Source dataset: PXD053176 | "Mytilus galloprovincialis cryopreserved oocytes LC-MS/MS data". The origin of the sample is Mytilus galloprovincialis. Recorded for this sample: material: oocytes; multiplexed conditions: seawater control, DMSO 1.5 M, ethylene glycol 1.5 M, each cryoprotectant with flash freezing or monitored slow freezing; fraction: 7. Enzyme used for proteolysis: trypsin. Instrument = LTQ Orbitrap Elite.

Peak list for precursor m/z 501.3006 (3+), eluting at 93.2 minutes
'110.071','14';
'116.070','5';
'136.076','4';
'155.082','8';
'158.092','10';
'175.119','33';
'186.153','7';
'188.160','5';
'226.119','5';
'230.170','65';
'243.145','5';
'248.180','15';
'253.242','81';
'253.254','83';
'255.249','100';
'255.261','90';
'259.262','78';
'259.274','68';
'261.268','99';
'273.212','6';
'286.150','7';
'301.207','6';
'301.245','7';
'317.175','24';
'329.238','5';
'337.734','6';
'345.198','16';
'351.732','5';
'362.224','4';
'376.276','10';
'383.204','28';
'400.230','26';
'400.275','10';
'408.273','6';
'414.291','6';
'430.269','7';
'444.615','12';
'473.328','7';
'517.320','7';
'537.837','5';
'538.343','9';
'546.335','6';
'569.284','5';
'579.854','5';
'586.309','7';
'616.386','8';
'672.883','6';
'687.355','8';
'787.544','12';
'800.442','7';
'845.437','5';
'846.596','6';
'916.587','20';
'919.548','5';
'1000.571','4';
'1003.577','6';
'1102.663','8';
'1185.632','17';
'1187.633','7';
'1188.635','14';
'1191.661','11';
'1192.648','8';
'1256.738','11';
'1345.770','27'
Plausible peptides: {"[TMT6plex]-DK[TMT6plex]ITWPGAR": 0.99}
Mods: a TMT 6/10/11-plex tag on the N-terminus and a TMT 6/10/11-plex tag on K2 | Elemental formula: C63[13C]8H114N16[15N]2O17 | Precursor mass error: -1.2 ppm | Share of listed intensity explained: 23% | Backbone bonds with an ion: 7 of 8 | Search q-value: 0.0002 | Taxon: Mytilus galloprovincialis | Precursor neutral mass: 1500.880 Da | Residues whose order the peaks leave open: P6-G7
Fragment annotation: y1+ 175.119; y4+ 400.230; y5+ 586.309; y6+ 687.355; y7+ 800.442; b1+ 345.198; b2++ 351.732; b3++ 408.273; b4+ 916.587; b5+ 1102.663; b7+ 1256.738; y1-NH3+ 158.092; y3-NH3+ 286.150; y4-NH3+ 383.204; y5-NH3+ 569.284; a3+ 787.544; whole tag 230.170